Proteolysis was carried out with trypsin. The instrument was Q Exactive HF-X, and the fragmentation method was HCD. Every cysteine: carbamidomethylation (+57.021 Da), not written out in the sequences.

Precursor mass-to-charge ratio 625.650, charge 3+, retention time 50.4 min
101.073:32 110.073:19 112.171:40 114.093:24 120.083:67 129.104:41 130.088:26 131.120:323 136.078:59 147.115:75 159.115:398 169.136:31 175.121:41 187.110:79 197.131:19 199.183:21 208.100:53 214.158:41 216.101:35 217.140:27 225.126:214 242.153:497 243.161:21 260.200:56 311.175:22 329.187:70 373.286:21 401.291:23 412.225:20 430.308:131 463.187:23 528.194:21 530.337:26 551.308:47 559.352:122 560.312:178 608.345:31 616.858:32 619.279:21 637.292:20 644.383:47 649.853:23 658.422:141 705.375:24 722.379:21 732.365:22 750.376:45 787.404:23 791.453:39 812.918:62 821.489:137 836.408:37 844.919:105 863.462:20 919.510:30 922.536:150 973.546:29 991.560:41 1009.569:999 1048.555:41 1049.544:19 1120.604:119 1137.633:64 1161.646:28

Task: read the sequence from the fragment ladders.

Precursor: m/z 625.650; charge: 3+; neutral mass: 1873.928 Da.

y ladder as read from the C-terminus, with water plus a proton (19.018) as the base:
y1 175.121: +156.103 = R
y3 401.291: +226.170 = maybe L/I + L/I
y4 530.337: +129.046 = E
y5 644.383: +114.046 = N
y6 791.453: +147.070 = F
y7 919.510: +128.057 = Q
y8 1048.555: +129.045 = E
y9 1161.646: +113.091 = L/I
From the last y ion to the whole peptide (MH+): 713.29 = residues left unassigned

What the steps support is [713.29 Da]LEQFNE[226.170 Da]R; they leave the rest open. I and L are not distinguished.

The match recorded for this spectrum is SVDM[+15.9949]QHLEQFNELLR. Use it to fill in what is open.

SVDM[+15.9949]QH weighs 713.280, for the gap of 713.29.
LL weighs 226.168, for the gap of 226.170.
The peptide's calculated mass is 1873.899 Da.

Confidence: 99%
Peak assignments:
  101.073 immonium Q
  110.073 immonium H
  120.083 immonium F
  159.115 a2
  175.121 y1
  187.110 b2
  401.291 y3
  530.337 y4
  644.383 y5
  649.853 y10++
  705.375 y11-NH3++
  787.404 y12++
  791.453 y6
  812.918 y13-CH4SO++
  836.408 y13-NH3++
  844.919 y13++
  919.510 y7
  1048.555 y8
  1161.646 y9
Further peaks fit a co-eluting peptide: IQSTYVEGLLK/2 at m/z 625.86, with y1 147.115, b2 242.153, y2 260.200, b3 329.187, y3 373.286, y4 430.308, y5 559.352, y6 658.422, y7 821.489, y8 922.536, y9 1009.569, y10 1137.633